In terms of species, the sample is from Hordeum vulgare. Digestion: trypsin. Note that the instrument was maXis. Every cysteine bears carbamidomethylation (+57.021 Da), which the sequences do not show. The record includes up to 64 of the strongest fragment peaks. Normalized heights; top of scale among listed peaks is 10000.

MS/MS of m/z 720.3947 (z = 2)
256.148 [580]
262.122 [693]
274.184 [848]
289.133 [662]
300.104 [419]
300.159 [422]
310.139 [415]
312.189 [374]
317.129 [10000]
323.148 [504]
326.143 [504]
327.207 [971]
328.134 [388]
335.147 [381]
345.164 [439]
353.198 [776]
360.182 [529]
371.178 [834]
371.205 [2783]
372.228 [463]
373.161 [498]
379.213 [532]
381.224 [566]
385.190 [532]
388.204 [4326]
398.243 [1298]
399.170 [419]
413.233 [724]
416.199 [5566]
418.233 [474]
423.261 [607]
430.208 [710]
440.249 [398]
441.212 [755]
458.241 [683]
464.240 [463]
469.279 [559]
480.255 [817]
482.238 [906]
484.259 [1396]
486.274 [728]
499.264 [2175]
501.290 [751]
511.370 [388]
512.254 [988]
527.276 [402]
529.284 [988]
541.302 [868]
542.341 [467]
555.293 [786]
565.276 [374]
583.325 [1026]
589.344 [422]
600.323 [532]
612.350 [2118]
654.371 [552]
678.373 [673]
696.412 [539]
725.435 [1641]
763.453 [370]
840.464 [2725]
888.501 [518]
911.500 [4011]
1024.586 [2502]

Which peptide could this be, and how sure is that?
  AMNVLADILQHSK 0.99

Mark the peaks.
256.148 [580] unassigned
262.122 [693] unassigned
274.184 [848] unassigned
289.133 [662] a3
300.104 [419] b3-17
300.159 [422] internal-LAD
310.139 [415] unassigned
312.189 [374] unassigned
317.129 [10000] b3
323.148 [504] unassigned
326.143 [504] unassigned
327.207 [971] internal-NVL
328.134 [388] unassigned
335.147 [381] unassigned
345.164 [439] unassigned
353.198 [776] y3-18
360.182 [529] unassigned
371.178 [834] unassigned
371.205 [2783] y3
372.228 [463] unassigned
373.161 [498] unassigned
379.213 [532] internal-LQH
381.224 [566] unassigned
385.190 [532] unassigned
388.204 [4326] a4
398.243 [1298] internal-NVLA
399.170 [419] b4-17
413.233 [724] unassigned
416.199 [5566] b4
418.233 [474] unassigned
423.261 [607] unassigned
430.208 [710] unassigned
440.249 [398] unassigned
441.212 [755] unassigned
458.241 [683] unassigned
464.240 [463] unassigned
469.279 [559] unassigned
480.255 [817] unassigned
482.238 [906] y4-17
484.259 [1396] unassigned
486.274 [728] unassigned
499.264 [2175] y4
501.290 [751] a5
511.370 [388] unassigned
512.254 [988] b5-17
527.276 [402] unassigned
529.284 [988] b5
541.302 [868] unassigned
542.341 [467] unassigned
555.293 [786] unassigned
565.276 [374] unassigned
583.325 [1026] unassigned
589.344 [422] unassigned
600.323 [532] b6
612.350 [2118] y5
654.371 [552] unassigned
678.373 [673] unassigned
696.412 [539] unassigned
725.435 [1641] y6
763.453 [370] unassigned
840.464 [2725] y7
888.501 [518] unassigned
911.500 [4011] y8
1024.586 [2502] y9